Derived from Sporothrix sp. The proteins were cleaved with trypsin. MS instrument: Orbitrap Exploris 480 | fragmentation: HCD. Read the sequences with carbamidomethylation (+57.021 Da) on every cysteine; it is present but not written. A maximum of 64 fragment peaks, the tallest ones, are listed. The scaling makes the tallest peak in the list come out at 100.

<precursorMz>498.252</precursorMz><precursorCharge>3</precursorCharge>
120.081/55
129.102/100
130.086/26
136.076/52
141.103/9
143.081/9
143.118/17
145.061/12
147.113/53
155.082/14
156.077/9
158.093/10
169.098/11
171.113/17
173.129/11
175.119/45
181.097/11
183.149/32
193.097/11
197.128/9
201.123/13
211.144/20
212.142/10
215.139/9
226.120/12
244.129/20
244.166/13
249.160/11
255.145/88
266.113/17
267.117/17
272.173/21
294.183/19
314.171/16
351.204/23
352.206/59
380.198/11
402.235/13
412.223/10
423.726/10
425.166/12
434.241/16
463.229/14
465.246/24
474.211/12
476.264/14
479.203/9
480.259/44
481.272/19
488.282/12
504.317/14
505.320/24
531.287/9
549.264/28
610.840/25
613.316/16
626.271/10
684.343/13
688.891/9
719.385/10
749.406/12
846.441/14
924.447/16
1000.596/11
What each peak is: {"y1": 175.119, "y4": 434.241, "y5": 549.264, "y8": 924.447, "b2": 145.061, "b7": 684.343, "y1-17": 158.093, "imm(F)": 120.081}
Best candidate: SGQPAKDFIDSATR [0.80]
Observed mass: 1491.734 Da